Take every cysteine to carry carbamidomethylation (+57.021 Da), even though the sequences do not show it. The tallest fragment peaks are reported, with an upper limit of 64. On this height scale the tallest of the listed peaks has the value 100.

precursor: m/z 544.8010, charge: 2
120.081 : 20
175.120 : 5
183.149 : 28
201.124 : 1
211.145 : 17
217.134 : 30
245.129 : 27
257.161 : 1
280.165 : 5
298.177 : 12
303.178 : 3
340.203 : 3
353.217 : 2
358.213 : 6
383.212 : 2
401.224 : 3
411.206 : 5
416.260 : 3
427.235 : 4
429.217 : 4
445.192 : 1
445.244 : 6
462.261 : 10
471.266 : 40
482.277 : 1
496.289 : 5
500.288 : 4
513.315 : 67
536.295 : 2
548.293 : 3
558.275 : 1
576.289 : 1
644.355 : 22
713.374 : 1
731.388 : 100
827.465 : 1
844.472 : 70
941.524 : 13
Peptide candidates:
- FPLSMPLGAR, very strong
PTMs: none | Elemental formula: C50H81N13O12S | Error: +2.4 ppm | From protein: Aurora kinase C (AURKC, Q9UQB9) | Location: 258-267 | Species: Homo sapiens | Order taken from the database: G8-A9
Ions assigned:
120.081 : 20 (imm. F)
175.120 : 5 (y1)
183.149 : 28 (internal-PL-CO)
201.124 : 1 (internal-LS)
211.145 : 17 (internal-PL)
217.134 : 30 (a2)
245.129 : 27 (b2)
257.161 : 1 (y5^2)
280.165 : 5 (internal-PLS-H2O)
298.177 : 12 (internal-PLS)
303.178 : 3 (y3)
340.203 : 3 (b3-H2O)
353.217 : 2 (?)
358.213 : 6 (b3)
383.212 : 2 (?)
401.224 : 3 (?)
411.206 : 5 (?)
416.260 : 3 (y4)
427.235 : 4 (b4-H2O)
429.217 : 4 (internal-PLSM)
445.192 : 1 (?)
445.244 : 6 (b4)
462.261 : 10 (y9-H2O^2)
471.266 : 40 (y9^2)
482.277 : 1 (?)
496.289 : 5 (y5-NH3)
500.288 : 4 (?)
513.315 : 67 (y5)
536.295 : 2 (?)
548.293 : 3 (a5)
558.275 : 1 (b5-H2O)
576.289 : 1 (b5)
644.355 : 22 (y6)
713.374 : 1 (y7-H2O)
731.388 : 100 (y7)
827.465 : 1 (?)
844.472 : 70 (y8)
941.524 : 13 (y9)

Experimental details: Sample: Homo sapiens. Cleaved with trypsin. Fragmentation = HCD.